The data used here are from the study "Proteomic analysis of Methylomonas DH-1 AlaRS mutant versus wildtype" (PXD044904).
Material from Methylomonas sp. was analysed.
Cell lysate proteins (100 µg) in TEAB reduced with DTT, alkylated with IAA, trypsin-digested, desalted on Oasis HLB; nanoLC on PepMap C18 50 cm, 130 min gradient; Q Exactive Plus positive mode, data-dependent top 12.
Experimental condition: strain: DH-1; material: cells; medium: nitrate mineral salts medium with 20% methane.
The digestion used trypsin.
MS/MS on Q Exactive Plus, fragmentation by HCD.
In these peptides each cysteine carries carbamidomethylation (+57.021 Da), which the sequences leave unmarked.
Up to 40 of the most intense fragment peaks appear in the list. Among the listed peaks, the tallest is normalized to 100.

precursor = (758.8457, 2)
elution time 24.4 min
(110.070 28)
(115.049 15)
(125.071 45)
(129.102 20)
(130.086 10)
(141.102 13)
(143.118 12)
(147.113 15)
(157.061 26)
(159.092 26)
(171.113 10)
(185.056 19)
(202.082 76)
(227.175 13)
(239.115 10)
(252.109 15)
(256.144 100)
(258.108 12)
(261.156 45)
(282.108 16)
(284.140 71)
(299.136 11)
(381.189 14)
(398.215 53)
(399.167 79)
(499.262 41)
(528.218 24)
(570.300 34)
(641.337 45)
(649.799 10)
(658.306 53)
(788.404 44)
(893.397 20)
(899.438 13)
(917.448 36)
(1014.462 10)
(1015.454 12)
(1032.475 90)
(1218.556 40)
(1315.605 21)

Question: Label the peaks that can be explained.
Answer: y1 +K (147.113), y2 +N (261.156), y3 +H (398.215), y4 +T (499.262), y5 +A (570.300), y6 +A (641.337), y7 +F (788.404), y8 +E (917.448), y9 +D (1032.475), y10 +W (1218.556), y11 +P (1315.605), y11²⁺ (658.306), b2 +SN (202.082), b3 +P (299.136), y1-H2O (129.102), y1-NH3 (130.086), y3-NH3 (381.189), y8-H2O (899.438), y9-H2O (1014.462), y9-NH3 (1015.454), y11-NH3²⁺ (649.799), b2-NH3 (185.056), b3-NH3 (282.108), internal-TH (239.115), internal-HN (252.109), internal-PW-CO (256.144), internal-PW (284.140), internal-PWD (399.167), Imm-H (110.070), Imm-W (159.092)

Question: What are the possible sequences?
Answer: SNPWDEFAATHNK
Reliability: 99%
Alternatives: nothing close